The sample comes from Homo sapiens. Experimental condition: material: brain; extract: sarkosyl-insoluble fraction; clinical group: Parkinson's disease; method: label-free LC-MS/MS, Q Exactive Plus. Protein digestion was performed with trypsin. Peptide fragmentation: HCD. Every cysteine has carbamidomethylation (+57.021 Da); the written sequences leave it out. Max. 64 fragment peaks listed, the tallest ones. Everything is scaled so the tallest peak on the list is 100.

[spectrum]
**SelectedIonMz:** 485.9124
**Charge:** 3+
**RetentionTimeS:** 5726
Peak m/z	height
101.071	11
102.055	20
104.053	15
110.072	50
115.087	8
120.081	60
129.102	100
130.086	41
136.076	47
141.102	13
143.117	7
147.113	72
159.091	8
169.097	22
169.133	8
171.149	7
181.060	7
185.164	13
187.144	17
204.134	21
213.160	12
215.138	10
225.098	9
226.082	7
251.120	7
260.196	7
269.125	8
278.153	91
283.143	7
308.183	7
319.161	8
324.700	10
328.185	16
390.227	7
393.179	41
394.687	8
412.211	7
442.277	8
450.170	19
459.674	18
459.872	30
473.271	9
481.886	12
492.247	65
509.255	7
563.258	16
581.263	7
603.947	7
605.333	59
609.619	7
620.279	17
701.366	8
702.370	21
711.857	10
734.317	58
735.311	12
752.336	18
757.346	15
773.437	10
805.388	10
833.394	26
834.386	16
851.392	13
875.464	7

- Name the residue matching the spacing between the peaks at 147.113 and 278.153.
  They sit 131.040 apart, and that matches methionine (M) (residue mass 131.040).

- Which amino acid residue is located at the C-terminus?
  K, that is, lysine.

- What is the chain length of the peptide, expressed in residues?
  A total of 13 residues.

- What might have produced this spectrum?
  ENSHLGNVLVDMK
Posterior probability: 0.99
Also possible: n/a

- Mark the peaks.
  a1 at 102.055 | imm. M at 104.053 | imm. H at 110.072 | y1-H2O at 129.102 | y1-NH3 at 130.086 | y1 at 147.113 | VL-CO internal at 185.164 | VL internal at 213.160 | SH internal at 225.098 | b2-H2O at 226.082 | y2 at 278.153 | LVD internal at 328.185 | y3 at 393.179 | b4-H2O at 450.170 | y4 at 492.247 | b5-H2O at 563.258 | b5 at 581.263 | y5 at 605.333 | b6-H2O at 620.279 | b7-H2O at 734.317 | b7-NH3 at 735.311 | b7 at 752.336 | b8-H2O at 833.394 | b8 at 851.392 | y8 at 875.464

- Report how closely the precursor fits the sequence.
  Using the theoretical m/z of 485.9135, one obtains an error of -2.3 ppm.

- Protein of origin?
  Multivesicular body subunit 12B (MVB12B, Q9H7P6), residues 103 to 115.